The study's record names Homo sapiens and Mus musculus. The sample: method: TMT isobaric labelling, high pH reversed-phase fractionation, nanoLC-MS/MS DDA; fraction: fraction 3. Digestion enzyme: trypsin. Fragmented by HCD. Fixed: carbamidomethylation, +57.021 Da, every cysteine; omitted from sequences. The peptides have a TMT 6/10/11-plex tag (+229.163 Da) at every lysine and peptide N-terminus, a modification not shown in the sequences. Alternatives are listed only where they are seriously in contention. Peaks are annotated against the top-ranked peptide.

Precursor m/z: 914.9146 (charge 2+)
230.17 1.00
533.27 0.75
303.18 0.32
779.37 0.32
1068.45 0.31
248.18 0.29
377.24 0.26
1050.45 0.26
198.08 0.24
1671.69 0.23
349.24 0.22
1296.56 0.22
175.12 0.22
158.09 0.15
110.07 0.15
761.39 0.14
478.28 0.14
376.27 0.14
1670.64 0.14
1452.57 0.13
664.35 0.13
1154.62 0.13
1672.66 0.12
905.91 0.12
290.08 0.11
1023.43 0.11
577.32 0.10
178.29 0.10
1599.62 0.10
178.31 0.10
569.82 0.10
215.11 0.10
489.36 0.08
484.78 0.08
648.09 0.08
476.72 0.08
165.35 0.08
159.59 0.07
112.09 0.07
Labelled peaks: 175.12 y(1), 303.18 y(3), 533.27 y(5), 1050.45 y(9), 1452.57 y(13), 377.24 b(1), 478.28 b(2), 664.35 b(4), 779.37 b(5), 1068.45 b(7), 1296.56 b(9), 158.09 y(1)-NH3, 215.11 y(2)-NH3, 349.24 a(1), 905.91 parent-H2O 2+, 290.08 int. CE, 112.09 immonium R-NH3, 230.17 whole tag
Potential peptides:
- FTGEDCELDTEAGR: confident, 99%
Mods: only the fixed ones | Molecular formula: C72[13C]4H118N19[15N]O30S | Precursor error: -0.1 ppm | Explained intensity: 65% | Bond coverage: 8 of 13